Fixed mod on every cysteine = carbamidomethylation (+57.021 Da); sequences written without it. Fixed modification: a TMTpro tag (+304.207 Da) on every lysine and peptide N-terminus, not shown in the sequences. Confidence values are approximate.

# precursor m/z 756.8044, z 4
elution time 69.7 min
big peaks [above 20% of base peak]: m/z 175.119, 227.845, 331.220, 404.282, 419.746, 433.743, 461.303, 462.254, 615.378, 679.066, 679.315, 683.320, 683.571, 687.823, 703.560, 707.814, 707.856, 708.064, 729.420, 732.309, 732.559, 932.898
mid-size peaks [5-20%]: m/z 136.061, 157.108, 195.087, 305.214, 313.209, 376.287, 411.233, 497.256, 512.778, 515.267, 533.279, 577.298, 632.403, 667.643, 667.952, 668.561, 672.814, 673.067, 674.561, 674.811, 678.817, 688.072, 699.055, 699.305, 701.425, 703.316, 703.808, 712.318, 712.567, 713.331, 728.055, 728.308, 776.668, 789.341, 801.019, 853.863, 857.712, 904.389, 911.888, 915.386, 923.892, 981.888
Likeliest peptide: VGPGNHGTEGSGGERHS[+79.9663]DT[+79.9663]DS[+79.9663]DRR (0.30); alternatively VGPGNHGTEGS[+79.9663]GGERHS[+79.9663]DTDS[+79.9663]DRR (0.25); alternatively VGPGNHGTEGS[+79.9663]GGERHSDT[+79.9663]DS[+79.9663]DRR (0.20); alternatively VGPGNHGTEGS[+79.9663]GGERHS[+79.9663]DT[+79.9663]DSDRR (0.15)
Same sequence; the site is what is uncertain.
Source protein: Translocation protein SEC62 (SEC62, Q99442)
Peak assignments (first sequence): b(5) (729.420); y(1) (175.119); b(1) (404.282); b(2) (461.303); p-H3PO4 4+ isotope (732.559); p-H3PO4 4+ (732.309); y(2) (331.220); b(7) 2+ (462.254); b(6) 2+ (433.743); b(4) (615.378); b(8) 2+ (512.778); a(5) (701.425); a(1) (376.287); y(4)-H3PO4 (515.267); y(2)-H2O (313.209); b(9) 2+ (577.298); cleaved tag (305.214); y(1)-H2O (157.108)

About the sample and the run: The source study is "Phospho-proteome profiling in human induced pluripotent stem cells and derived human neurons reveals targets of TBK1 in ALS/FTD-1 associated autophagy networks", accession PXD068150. Sample organism: Homo sapiens. Recorded for this sample: method: TMTpro 18-plex, Orbitrap HCD MS2. The proteins underwent trypsin digestion. Note that fragmentation was by HCD.